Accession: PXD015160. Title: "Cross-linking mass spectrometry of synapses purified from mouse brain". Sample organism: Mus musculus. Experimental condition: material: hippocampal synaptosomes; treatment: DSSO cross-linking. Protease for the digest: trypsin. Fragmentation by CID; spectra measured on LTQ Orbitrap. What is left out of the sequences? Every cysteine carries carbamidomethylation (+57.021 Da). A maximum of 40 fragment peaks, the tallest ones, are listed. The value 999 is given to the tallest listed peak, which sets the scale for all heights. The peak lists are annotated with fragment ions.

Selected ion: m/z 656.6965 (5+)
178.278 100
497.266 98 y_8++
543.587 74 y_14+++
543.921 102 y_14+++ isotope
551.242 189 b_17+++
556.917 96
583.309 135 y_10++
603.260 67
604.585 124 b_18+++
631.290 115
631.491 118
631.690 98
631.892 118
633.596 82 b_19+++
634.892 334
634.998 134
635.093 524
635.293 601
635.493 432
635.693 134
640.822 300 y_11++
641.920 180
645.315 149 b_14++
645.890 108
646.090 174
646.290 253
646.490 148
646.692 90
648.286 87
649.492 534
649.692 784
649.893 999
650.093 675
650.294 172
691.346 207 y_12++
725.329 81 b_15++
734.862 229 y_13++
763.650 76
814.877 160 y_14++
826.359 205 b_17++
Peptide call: TAAPHTTAHSGSAVCSDCSTDTAYHPQPVPR (prob. 90%)
Mods: only the fixed ones; Elemental formula: C135H207N43O49S2; Calculated mass: 3278.4469 Da; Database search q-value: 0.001; Neutral mass: 3278.446 Da